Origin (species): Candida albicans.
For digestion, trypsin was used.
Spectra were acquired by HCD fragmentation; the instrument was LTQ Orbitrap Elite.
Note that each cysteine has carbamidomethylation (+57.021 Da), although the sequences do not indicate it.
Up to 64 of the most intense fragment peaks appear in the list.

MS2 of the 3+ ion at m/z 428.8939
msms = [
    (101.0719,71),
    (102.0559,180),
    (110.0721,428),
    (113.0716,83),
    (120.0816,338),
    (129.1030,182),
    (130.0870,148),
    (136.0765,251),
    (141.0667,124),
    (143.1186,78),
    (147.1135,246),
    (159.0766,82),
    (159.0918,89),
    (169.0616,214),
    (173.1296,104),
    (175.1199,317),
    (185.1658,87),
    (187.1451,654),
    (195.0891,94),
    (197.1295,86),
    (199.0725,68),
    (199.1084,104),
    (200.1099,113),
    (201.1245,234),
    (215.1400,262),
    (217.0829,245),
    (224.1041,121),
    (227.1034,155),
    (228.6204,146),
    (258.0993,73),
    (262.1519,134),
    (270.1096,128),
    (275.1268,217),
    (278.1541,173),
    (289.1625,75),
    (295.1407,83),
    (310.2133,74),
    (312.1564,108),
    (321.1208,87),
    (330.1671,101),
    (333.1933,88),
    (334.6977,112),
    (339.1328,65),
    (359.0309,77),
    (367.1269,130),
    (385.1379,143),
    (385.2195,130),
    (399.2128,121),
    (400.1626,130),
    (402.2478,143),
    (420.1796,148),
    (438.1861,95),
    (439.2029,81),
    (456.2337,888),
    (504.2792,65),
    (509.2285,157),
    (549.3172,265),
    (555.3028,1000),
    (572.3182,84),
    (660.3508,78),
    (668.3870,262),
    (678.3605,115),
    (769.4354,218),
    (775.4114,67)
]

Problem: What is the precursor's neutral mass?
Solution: M = (m/z − 1.00728) × 3 = 1283.660 Da.

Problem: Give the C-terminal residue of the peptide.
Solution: Arginine, written R.

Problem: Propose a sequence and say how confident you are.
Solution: EGTDLTIVGHSR, probability 99%

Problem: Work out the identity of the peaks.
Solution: 175.1199 = y1; 262.1519 = y2; 399.2128 = y3; 200.1099 = y3++; 456.2337 = y4; 228.6204 = y4++; 555.3028 = y5; 278.1541 = y5++; 668.3870 = y6; 334.6977 = y6++; 769.4354 = y7; 385.2195 = y7++; 439.2029 = y4-NH3; 169.0616 = b2-H2O; 270.1096 = b3-H2O; 385.1379 = b4-H2O; 102.0559 = a1; 159.0766 = a2; 187.1451 = LT-CO internal; 195.0891 = GH internal; 197.1295 = LT-H2O internal; 199.0725 = TD-H2O internal; 215.1400 = LT internal; 217.0829 = TD internal; 312.1564 = TDL-H2O internal; 330.1671 = TDL internal; 110.0721 = immonium H
Looks chimeric with: HHYAPEFLNR [z=3] - 275.1268 = b2; 289.1625 = y2; 402.2478 = y3; 509.2285 = b4; 549.3172 = y4; 678.3605 = y5; 775.4114 = y6